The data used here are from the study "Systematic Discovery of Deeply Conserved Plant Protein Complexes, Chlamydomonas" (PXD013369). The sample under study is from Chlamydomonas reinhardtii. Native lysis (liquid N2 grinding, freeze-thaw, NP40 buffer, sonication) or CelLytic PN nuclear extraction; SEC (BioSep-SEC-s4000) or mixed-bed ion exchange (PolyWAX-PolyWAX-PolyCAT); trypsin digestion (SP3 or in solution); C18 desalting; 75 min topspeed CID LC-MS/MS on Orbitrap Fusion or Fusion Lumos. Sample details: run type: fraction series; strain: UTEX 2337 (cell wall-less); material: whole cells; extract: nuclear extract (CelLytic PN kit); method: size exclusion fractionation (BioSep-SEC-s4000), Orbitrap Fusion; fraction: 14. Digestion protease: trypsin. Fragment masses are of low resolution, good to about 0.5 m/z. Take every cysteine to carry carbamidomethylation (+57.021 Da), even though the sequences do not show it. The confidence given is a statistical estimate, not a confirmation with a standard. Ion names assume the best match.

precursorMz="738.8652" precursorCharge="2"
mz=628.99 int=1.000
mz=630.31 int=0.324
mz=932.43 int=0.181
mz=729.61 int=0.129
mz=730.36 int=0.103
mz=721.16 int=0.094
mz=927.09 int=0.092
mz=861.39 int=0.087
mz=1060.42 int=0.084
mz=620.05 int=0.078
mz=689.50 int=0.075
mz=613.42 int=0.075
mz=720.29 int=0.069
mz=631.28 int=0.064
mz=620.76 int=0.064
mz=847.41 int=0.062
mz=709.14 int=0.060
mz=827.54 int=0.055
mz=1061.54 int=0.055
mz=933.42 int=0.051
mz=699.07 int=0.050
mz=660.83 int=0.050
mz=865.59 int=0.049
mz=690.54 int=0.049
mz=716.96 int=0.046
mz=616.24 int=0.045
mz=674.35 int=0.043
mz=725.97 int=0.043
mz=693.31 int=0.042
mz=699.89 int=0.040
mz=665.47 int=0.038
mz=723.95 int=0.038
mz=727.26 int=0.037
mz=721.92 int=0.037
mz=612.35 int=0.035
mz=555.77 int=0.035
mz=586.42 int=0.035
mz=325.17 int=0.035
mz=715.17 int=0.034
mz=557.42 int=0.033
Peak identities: 861.39 = y7, 932.43 = y8, 1060.42 = y9, 628.99 = y11^2, 616.24 = b6, 729.61 = p-H2O^2, 933.42 = y8 isotope, 1061.54 = y9 isotope
Peptide candidates:
1) GYPVQANSNYHVK | 99%
Modifications: none; Theoretical neutral mass: 1475.7157 Da; Cleavages seen: 4 of 12; Taxon: Chlamydomonas reinhardtii; Neutral mass: 1475.716 Da; Residues the ladder does not order: G1-Y2, P3-V4, N7-K13